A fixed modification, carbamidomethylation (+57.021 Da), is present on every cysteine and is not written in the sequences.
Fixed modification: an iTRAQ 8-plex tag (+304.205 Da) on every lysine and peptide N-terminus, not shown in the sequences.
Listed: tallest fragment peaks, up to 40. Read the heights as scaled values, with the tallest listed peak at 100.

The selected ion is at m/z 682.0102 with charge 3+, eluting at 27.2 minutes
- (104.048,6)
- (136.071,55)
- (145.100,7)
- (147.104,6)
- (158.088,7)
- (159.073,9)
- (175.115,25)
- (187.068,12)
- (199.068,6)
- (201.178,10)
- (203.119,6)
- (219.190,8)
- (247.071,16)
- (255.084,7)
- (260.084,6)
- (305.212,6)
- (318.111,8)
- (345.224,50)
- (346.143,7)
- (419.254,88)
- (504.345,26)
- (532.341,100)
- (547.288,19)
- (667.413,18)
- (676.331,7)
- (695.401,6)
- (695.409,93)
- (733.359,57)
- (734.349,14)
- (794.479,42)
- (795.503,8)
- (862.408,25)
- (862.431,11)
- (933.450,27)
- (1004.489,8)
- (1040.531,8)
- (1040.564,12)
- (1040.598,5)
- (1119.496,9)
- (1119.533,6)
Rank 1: NLYVMDAAEGESN[Deamidated]GLR
How sure: confident
Modified residues: deamidation on N13; Chemical formula: C79[13C]7H138N23[15N]O31S; Theoretical neutral mass: 2042.9886 Da; Mass error: +9.9 ppm; Matched intensity: 53%; Cleavages seen: 10 of 15
Peak labels: y3 345.22, y5 547.29, y6 676.33, y7 733.36, y11 1119.50, b1 419.25, b2 532.34, b3 695.40, b4 794.48, b6 1040.53, a2 504.35, a3 667.41, int MDA 318.11, int VMD 346.14, whole tag 305.21

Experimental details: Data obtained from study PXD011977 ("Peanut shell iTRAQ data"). Derived from Arachis hypogaea. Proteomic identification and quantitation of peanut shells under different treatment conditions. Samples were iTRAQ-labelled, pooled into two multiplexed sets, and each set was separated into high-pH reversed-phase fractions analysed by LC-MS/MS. Cleavage enzyme: trypsin. The instrument was TripleTOF 5600.